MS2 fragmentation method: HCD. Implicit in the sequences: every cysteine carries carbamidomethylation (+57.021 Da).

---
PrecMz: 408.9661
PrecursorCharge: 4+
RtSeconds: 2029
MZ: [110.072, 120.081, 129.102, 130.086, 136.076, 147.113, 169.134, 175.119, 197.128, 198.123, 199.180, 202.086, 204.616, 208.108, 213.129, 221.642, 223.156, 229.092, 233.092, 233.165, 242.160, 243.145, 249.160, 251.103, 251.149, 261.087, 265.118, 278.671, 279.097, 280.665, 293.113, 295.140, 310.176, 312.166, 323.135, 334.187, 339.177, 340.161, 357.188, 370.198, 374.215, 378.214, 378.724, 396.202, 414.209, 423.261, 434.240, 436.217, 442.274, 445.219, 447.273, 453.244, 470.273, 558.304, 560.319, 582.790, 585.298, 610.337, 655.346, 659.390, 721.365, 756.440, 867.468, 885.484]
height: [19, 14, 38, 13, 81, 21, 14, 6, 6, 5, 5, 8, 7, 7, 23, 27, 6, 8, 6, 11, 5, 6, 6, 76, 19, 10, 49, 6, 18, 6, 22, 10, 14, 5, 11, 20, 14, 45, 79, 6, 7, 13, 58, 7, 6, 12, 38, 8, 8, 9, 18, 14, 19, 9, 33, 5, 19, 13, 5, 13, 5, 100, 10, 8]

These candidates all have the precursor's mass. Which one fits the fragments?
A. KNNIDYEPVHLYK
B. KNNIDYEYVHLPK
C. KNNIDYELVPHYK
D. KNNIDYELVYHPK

Option: A; peptide: KNNIDYEPVHLYK. Matched fragment ions of the b and y series: 13 for A, 8 for B, 9 for C and 8 for D.

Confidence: 99%
Fragment ions: 110.072 [imm H]; 129.102 [y1-H2O]; 130.086 [y1-NH3]; 136.076 [imm Y]; 147.113 [y1]; 169.134 [int(PV-CO)]; 197.128 [int(PV)]; 223.156 [int(HL-CO)]; 229.092 [int(NN)]; 243.145 [b2]; 251.103 [int(DY-CO)]; 251.149 [int(HL)]; 265.118 [int(YE-CO)]; 279.097 [int(DY)]; 280.665 [y4++]; 293.113 [int(YE)]; 310.176 [y2]; 334.187 [int(PVH)]; 339.177 [b3-H2O]; 340.161 [b3-NH3]; 357.188 [b3]; 378.724 [y6++]; 423.261 [y3]; 434.240 [y7-H2O++]; 442.274 [a4]; 447.273 [int(PVHL)]; 453.244 [b4-NH3]; 470.273 [b4]; 560.319 [y4]; 585.298 [b5]; 610.337 [int(PVHLY)]; 659.390 [y5]; 756.440 [y6]; 867.468 [y7-H2O]; 885.484 [y7]